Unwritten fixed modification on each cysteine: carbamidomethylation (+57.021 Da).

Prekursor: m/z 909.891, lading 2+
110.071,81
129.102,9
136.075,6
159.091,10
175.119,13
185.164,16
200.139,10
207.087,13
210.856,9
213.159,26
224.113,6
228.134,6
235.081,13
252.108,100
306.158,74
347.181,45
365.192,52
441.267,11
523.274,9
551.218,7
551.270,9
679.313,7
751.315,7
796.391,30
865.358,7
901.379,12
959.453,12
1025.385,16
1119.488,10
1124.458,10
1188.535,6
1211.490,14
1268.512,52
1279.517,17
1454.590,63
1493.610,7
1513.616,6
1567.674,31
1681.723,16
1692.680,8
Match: HNIWGSVCNSGWDMR
Confidence: confident, 99%
Could also be: none close
PTMs: only the fixed ones; Formula: C77H111N25O23S2; Monoisotopic mass: 1817.7726 Da; Share of listed intensity explained: 78%; Backbone bonds with an ion: 11 of 14; Residues whose order the peaks leave open: S10-D13
Interpreted peaks: 175.119 (y_1), 306.158 (y_2), 751.315 (y_6), 865.358 (y_7), 1025.385 (y_8), 1124.458 (y_9), 1211.490 (y_10), 1268.512 (y_11), 1454.590 (y_12), 1567.674 (y_13), 1681.723 (y_14), 252.108 (b_2), 365.192 (b_3), 551.270 (b_4), 1513.616 (b_13), 235.081 (b_2-NH3), 347.181 (b_3-H2O), 224.113 (a_2), 523.274 (a_4), 901.379 (precursor-NH3 2+), 200.139 (NI-CO internal), 228.134 (NI internal), 110.071 (Imm-H), 159.091 (Imm-W)

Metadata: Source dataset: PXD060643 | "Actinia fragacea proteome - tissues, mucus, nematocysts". organism=Actinia fragacea. Recorded for this sample: material: nematocysts; extract: SDT buffer protein extract, trypsin digest. Digested with trypsin. The mass spectrometer used for acquisition was Q Exactive HF.